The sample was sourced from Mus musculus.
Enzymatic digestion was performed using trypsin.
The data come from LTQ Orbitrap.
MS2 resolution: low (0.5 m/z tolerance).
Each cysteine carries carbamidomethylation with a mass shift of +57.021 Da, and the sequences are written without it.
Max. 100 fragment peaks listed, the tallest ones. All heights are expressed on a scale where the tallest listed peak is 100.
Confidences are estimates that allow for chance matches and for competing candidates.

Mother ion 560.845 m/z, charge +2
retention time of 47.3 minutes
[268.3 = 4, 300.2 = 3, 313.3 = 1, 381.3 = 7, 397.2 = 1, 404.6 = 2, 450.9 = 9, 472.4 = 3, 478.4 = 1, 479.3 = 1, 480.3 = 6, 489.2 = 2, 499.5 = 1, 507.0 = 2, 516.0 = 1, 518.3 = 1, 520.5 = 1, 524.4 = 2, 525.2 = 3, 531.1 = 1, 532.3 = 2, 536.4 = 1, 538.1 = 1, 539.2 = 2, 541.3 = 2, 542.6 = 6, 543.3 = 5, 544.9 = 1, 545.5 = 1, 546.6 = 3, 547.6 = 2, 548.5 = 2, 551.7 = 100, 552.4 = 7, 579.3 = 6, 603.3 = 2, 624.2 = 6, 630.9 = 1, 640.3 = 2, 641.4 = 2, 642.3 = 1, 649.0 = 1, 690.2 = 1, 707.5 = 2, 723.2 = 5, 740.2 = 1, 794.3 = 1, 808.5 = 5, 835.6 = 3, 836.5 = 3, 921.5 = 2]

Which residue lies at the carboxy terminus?
Arginine, symbol R.

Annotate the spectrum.
ion	m/z
y2+ +SR[Label:13C(6)]	268.3
y3+ +I	381.3
y4+ +V	480.3
y5+ +V	579.3
y7+ +TQ	808.5
y8+ +I	921.5
b6+	641.4
b5-NH3+	525.2
b8-H2O+	835.6
parent-H2O++	551.7
b6+ M+1	642.3

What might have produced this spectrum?
* QAITQVVISR[Label:13C(6)] | 99%

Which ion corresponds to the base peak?
Ion: parent-H2O++. m/z: 551.7. Corresponds to the whole peptide after loss of water.

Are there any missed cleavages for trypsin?
None.

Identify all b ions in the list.
b6.

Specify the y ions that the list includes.
y2, y3, y4, y5, y7 and y8.